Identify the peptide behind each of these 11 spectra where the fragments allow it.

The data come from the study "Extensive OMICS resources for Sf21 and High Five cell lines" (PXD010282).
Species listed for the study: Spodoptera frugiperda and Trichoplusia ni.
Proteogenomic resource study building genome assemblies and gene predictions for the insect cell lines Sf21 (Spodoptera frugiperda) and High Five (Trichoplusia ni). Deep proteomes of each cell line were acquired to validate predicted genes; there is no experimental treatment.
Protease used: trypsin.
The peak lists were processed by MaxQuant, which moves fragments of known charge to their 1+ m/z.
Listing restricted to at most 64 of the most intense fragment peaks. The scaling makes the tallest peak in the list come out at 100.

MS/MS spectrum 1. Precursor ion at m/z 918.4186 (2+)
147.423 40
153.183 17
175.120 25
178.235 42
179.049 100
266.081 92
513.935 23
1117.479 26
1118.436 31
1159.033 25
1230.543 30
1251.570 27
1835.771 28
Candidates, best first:
  LPDYPC(+57.02)QDQIVQLSC(+57.02) (90%)
Monoisotopic mass: 1834.8230 Da | Protein match: NAD(P)H-hydrate epimerase (LOC113495245, A0A7E5VMY5) | Residues: 252-266
Marked peaks:
147.423 40 ?
153.183 17 ?
175.120 25 ?
178.235 42 ?
179.049 100 y1
266.081 92 y2
513.935 23 ?
1117.479 26 b9
1118.436 31 ?
1159.033 25 ?
1230.543 30 b10
1251.570 27 ?
1835.771 28 ?

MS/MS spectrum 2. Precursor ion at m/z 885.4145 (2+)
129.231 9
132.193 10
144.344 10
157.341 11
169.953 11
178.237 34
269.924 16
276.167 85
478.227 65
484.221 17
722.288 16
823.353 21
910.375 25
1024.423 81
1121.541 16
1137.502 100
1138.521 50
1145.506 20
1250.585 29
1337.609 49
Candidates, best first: unidentified

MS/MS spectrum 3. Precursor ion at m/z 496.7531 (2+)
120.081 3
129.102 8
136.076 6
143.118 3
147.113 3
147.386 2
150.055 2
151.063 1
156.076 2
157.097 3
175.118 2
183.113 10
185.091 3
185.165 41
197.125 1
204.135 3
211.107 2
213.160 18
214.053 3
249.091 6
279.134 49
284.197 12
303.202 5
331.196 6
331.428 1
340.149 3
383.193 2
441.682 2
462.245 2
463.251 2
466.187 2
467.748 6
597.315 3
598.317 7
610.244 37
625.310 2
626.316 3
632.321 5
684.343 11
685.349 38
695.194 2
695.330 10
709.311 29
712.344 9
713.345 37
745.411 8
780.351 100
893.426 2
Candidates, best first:
  VIAVGSC(+57.02)MR (85%)
Monoisotopic mass: 991.4943 Da | Protein match: Apoptosis-inducing factor 3-like isoform X1 (LOC113503050, A0A7E5WIY0) | Residues: 564-572
Marked peaks:
120.081 3 ?
129.102 8 internal VG-CO
136.076 6 ?
143.118 3 ?
147.113 3 ?
147.386 2 ?
150.055 2 ?
151.063 1 ?
156.076 2 ?
157.097 3 internal VG
175.118 2 y1
183.113 10 ?
185.091 3 ?
185.165 41 a2
197.125 1 ?
204.135 3 ?
211.107 2 ?
213.160 18 b2
214.053 3 ?
249.091 6 ?
279.134 49 ?
284.197 12 b3
303.202 5 ?
331.196 6 ?
331.428 1 ?
340.149 3 ?
383.193 2 ?
441.682 2 ?
462.245 2 ?
463.251 2 ?
466.187 2 y3
467.748 6 ?
597.315 3 ?
598.317 7 ?
610.244 37 y5
625.310 2 ?
626.316 3 ?
632.321 5 ?
684.343 11 ?
685.349 38 ?
695.194 2 ?
695.330 10 ?
709.311 29 y6
712.344 9 ?
713.345 37 ?
745.411 8 ?
780.351 100 y7
893.426 2 y8

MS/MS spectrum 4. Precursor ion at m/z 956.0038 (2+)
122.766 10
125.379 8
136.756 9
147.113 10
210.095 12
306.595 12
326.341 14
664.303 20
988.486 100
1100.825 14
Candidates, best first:
  GLVQLNANIPNIC(+57.02)EDLK (60%)
Marked peaks:
122.766 10 ?
125.379 8 ?
136.756 9 ?
147.113 10 y1
210.095 12 ?
306.595 12 ?
326.341 14 ?
664.303 20 y5
988.486 100 y8
1100.825 14 ?

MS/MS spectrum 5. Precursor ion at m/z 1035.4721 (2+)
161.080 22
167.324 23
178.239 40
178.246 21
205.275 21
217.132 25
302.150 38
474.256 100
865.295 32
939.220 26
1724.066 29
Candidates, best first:
  HHKAPKSSEEESGDTSESK (45%)
Marked peaks:
161.080 22 ?
167.324 23 ?
178.239 40 ?
178.246 21 ?
205.275 21 ?
217.132 25 ?
302.150 38 ?
474.256 100 b4
865.295 32 ?
939.220 26 ?
1724.066 29 ?

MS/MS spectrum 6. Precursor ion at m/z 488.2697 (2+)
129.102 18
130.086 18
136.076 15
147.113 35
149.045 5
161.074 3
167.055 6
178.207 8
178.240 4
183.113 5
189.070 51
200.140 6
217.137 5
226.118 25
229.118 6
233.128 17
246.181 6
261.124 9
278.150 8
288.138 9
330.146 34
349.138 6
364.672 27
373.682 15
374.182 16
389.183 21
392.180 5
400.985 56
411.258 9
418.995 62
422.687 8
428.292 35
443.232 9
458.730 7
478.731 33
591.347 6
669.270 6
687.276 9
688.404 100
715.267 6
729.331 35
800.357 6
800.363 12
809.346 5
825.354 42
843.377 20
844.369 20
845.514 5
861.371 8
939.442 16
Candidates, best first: no peptide assigned

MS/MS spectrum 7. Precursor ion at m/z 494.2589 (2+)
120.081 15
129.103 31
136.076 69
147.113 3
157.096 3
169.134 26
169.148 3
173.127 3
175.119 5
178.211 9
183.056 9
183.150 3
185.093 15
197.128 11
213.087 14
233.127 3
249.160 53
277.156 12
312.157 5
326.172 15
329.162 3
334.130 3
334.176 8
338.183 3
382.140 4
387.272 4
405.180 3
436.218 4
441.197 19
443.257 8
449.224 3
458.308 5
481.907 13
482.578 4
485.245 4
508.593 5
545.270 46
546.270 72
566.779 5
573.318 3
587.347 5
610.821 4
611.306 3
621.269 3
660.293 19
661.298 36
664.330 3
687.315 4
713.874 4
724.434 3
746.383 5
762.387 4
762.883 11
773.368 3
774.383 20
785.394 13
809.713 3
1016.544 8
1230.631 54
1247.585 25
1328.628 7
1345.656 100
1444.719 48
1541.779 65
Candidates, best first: no peptide assigned

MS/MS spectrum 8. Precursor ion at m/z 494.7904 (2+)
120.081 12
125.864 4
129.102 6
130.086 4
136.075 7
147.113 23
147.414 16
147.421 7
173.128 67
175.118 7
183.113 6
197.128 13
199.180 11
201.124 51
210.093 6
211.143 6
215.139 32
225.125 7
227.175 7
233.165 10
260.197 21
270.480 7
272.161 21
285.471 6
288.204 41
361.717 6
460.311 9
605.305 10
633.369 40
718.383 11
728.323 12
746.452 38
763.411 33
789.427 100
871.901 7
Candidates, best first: none found

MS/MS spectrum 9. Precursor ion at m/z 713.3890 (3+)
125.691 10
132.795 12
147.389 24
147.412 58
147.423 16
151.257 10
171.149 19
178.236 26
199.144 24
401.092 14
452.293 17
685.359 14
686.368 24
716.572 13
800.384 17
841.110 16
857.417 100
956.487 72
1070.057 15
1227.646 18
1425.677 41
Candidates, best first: not identified

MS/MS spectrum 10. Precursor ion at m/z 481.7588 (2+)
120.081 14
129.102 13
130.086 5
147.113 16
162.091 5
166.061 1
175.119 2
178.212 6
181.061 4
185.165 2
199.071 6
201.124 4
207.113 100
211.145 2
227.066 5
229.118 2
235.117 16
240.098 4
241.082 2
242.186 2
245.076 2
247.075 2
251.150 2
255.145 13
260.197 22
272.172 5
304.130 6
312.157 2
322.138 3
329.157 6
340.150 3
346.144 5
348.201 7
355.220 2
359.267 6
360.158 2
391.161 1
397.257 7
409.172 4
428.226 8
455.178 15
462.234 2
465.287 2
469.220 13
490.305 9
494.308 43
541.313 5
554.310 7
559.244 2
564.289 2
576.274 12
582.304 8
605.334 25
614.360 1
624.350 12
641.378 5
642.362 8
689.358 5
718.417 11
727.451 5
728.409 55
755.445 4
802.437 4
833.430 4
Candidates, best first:
  SFSFPHIK (95%)
Monoisotopic mass: 961.5022 Da
Marked peaks:
120.081 14 imm. F
129.102 13 y1-H2O
130.086 5 y1-NH3
147.113 16 y1
162.091 5 ?
166.061 1 ?
175.119 2 ?
178.212 6 ?
181.061 4 ?
185.165 2 ?
199.071 6 ?
201.124 4 ?
207.113 100 a2
211.145 2 ?
227.066 5 ?
229.118 2 ?
235.117 16 internal PH
240.098 4 ?
241.082 2 ?
242.186 2 y2-H2O
245.076 2 ?
247.075 2 ?
251.150 2 internal HI
255.145 13 ?
260.197 22 y2
272.172 5 ?
304.130 6 b3-H2O
312.157 2 ?
322.138 3 b3
329.157 6 ?
340.150 3 ?
346.144 5 ?
348.201 7 internal PHI
355.220 2 ?
359.267 6 ?
360.158 2 ?
391.161 1 ?
397.257 7 y3
409.172 4 ?
428.226 8 ?
455.178 15 ?
462.234 2 ?
465.287 2 ?
469.220 13 internal SFPH
490.305 9 ?
494.308 43 y4
541.313 5 ?
554.310 7 ?
559.244 2 ?
564.289 2 ?
576.274 12 ?
582.304 8 ?
605.334 25 ?
614.360 1 ?
624.350 12 y5-NH3
641.378 5 y5
642.362 8 ?
689.358 5 ?
718.417 11 ?
727.451 5 ?
728.409 55 y6
755.445 4 ?
802.437 4 ?
833.430 4 ?

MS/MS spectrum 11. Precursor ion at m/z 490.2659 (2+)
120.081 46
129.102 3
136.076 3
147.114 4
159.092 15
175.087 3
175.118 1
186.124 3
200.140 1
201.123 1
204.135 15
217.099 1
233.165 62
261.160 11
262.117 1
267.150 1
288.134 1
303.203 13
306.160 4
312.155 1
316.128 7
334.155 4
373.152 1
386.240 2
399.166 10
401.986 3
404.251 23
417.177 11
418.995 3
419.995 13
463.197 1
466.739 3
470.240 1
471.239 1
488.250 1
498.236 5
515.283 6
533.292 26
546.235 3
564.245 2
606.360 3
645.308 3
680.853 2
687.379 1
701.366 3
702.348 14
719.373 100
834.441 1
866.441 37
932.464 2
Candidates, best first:
  LFWETVGK (98%)
Monoisotopic mass: 978.5175 Da | Protein match: Alsin isoform X1 (LOC113501041, A0A7E5WAT5) | Residues: 838-845
Marked peaks:
120.081 46 imm. F
129.102 3 y1-H2O
136.076 3 ?
147.114 4 y1
159.092 15 imm. W
175.087 3 ?
175.118 1 ?
186.124 3 y2-H2O
200.140 1 ?
201.123 1 internal TV
204.135 15 y2
217.099 1 ?
233.165 62 a2
261.160 11 b2
262.117 1 ?
267.150 1 y5++
288.134 1 internal WE-CO
303.203 13 y3
306.160 4 internal FW-CO
312.155 1 ?
316.128 7 internal WE
334.155 4 internal FW
373.152 1 ?
386.240 2 y4-H2O
399.166 10 internal WET-H2O
401.986 3 ?
404.251 23 y4
417.177 11 internal WET
418.995 3 ?
419.995 13 ?
463.197 1 internal FWE
466.739 3 ?
470.240 1 ?
471.239 1 ?
488.250 1 ?
498.236 5 ?
515.283 6 y5-H2O
533.292 26 y5
546.235 3 ?
564.245 2 internal FWET
606.360 3 ?
645.308 3 ?
680.853 2 ?
687.379 1 ?
701.366 3 y6-H2O
702.348 14 y6-NH3
719.373 100 y6
834.441 1 ?
866.441 37 y7
932.464 2 ?